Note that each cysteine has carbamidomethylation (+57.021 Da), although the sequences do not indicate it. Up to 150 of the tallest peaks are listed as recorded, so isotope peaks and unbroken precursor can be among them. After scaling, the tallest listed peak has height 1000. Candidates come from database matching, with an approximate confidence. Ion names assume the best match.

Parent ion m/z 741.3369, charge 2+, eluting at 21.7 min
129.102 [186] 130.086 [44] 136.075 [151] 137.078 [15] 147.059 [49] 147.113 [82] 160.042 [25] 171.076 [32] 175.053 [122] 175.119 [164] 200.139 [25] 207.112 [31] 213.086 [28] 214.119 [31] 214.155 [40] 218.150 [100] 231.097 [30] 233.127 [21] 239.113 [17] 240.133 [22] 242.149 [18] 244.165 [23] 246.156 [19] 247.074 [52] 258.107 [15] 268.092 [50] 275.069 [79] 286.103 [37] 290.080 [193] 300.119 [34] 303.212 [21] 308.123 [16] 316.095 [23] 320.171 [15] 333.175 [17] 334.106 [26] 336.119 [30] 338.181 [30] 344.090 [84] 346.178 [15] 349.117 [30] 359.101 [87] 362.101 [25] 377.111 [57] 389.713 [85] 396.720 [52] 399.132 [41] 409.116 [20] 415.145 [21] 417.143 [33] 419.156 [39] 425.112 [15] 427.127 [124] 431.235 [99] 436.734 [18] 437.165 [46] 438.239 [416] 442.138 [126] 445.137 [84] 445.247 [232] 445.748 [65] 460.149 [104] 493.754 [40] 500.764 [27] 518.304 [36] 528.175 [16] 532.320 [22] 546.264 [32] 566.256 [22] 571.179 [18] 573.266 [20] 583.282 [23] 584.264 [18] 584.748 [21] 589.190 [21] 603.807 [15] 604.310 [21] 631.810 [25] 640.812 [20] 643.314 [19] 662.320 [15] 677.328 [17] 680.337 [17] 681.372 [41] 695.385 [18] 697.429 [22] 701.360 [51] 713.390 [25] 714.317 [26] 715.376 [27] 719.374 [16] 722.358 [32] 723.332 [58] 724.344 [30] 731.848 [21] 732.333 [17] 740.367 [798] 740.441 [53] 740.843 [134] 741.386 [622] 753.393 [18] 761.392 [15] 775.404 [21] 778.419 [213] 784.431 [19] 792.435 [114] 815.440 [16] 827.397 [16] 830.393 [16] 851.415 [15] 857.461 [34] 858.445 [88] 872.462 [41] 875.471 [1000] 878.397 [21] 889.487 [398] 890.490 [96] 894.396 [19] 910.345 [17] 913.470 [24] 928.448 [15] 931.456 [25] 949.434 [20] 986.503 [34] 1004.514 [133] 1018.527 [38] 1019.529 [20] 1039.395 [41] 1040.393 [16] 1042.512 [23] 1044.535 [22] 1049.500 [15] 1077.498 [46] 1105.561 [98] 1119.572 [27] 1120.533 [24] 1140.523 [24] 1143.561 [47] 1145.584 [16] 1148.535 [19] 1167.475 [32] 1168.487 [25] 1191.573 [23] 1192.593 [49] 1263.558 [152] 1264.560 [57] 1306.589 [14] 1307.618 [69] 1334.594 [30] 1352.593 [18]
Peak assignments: 136.075 = immonium Y; 137.078 = immonium Y 13C; 147.059 = a1; 175.053 = b1; 175.119 = y1; 213.086 = internal TE-H2O; 231.097 = internal TE; 290.080 = b2; 303.212 = y2; 349.117 = a3; 359.101 = b3-H2O; 377.111 = b3; 389.713 = y6++; 438.239 = y7++; 460.149 = b4-H2O; 493.754 = y8-H2O++; 518.304 = y4; 573.266 = internal PPYSQ; 589.190 = b5-H2O; 604.310 = internal PYSQK; 681.372 = y5; 701.360 = internal PPYSQK; 732.333 = precursor-H2O++; 761.392 = y6-NH3; 778.419 = y6; 857.461 = y7-H2O; 858.445 = y7-NH3; 875.471 = y7; 986.503 = y8-H2O; 1004.514 = y8; 1105.561 = y9; 1192.593 = y10; 1307.618 = y11
Proposed peptides: {"[+43.0058]-MDSTEPPYSQKR": "99%"}
Modified residues: carbamylation on the N-terminus
Mass error: -1.6 ppm
Cleavages seen: 10 of 11
Measured neutral mass: 1480.659 Da
Residues whose order the peaks leave open: S9-Q10

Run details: This one is from Homo sapiens. Sample conditions: clinical group: histologically normal; time: adult; material: natural killer cells; extract: basic reversed-phase peptide fractionation; method: basic reversed-phase fractionation, LTQ Orbitrap Elite; fraction: 15. Enzyme: trypsin. Precursors were fragmented using HCD.